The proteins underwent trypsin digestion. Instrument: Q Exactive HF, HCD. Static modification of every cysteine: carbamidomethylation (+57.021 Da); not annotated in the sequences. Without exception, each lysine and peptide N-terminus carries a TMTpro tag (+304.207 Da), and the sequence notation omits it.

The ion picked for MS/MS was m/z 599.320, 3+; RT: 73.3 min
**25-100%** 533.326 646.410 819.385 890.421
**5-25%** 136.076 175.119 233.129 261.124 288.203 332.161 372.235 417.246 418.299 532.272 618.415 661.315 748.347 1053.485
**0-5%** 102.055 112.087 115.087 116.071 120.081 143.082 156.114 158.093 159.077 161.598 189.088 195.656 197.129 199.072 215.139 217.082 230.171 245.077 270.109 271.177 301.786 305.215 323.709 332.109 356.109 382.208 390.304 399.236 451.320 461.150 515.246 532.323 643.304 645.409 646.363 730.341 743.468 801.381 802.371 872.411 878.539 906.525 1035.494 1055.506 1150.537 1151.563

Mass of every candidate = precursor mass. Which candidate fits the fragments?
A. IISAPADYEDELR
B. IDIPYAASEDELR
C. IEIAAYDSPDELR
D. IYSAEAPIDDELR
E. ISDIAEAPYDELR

Choice B, IDIPYAASEDELR. Matches (b and y ions) = 7 for A, 15 for B, 5 for C, 5 for D and 5 for E.

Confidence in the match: almost certain, 99%
Fragment ions: 102.06 immonium E, 112.09 immonium R-NH3, 115.09 int AA-CO, 136.08 immonium Y, 143.08 int AA, 158.09 y1-NH3, 159.08 int AS, 175.12 y1, 189.09 int SE-CO, 199.07 int SE-H2O, 217.08 int SE, 233.13 int PY-CO, 245.08 int ED, 261.12 int PY, 271.18 y2-NH3, 288.20 y2, 305.22 intact tag, 332.11 int SED, 332.16 int PYA, 390.30 a1, 399.24 y3-H2O, 417.25 y3, 418.30 b1, 461.15 int SEDE, 515.25 y4-NH3, 532.27 y4, 533.33 b2, 618.42 a3, 643.30 y5-H2O, 646.41 b3, 661.32 y5, 730.34 y6-H2O, 743.47 b4, 748.35 y6, 801.38 y7-H2O, 819.39 y7, 872.41 y8-H2O, 890.42 y8, 906.53 b5, 1053.49 y9, 1150.54 y10